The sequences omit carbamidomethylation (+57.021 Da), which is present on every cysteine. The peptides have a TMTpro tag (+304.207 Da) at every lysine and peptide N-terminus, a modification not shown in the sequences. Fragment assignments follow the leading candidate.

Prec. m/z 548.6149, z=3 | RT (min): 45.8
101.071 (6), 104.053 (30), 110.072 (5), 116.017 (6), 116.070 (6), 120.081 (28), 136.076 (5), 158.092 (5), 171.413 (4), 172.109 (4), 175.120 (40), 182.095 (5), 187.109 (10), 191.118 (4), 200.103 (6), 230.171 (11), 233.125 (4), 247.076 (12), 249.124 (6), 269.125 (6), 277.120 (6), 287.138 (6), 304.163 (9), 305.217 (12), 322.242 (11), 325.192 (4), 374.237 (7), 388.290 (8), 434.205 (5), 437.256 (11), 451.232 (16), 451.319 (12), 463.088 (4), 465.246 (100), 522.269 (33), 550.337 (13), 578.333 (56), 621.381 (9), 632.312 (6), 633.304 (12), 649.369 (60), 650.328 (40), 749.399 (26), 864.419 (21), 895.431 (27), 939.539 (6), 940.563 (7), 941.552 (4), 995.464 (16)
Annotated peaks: 175.12 (y1 +R); 304.16 (y2 +E); 451.23 (y3 +F); 522.27 (y4 +A); 650.33 (y5 +Q); 749.40 (y6 +V); 864.42 (y7 +D); 995.46 (y8 +M); 465.25 (b1 +C); 578.33 (b2 +L); 649.37 (b3 +A); 895.43 (b5 +MD); 158.09 (y1-NH3); 287.14 (y2-NH3); 434.21 (y3-NH3); 632.31 (y5-H2O); 633.30 (y5-NH3); 437.26 (a1); 550.34 (a2); 621.38 (a3); 172.11 (QA-CO internal); 200.10 (QA internal); 247.08 (MD internal); 249.12 (FE-CO internal); 277.12 (FE internal); 101.07 (imm Q); 104.05 (imm M); 120.08 (imm F); 305.22 (tag ion)
Possible identities: {"CLAMDVQAFER": "99%"}
Monoisotopic mass: 1642.8132 Da
Explained intensity: 83%
Bonds covered: 10 of 10
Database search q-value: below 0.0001
Source protein: cAMP-dependent protein kinase type II-beta regulatory subunit (Prkar2b, P31324)
Protein positions: 371-381
Protein's organism: Mus musculus
Residues the ladder does not order: none

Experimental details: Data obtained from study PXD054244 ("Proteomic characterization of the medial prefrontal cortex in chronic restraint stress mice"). The analysed material came from Mus musculus. Conditions of this sample: material: medial prefrontal cortex. Digestion: trypsin. Tandem mass spectra were obtained on Orbitrap Fusion Lumos.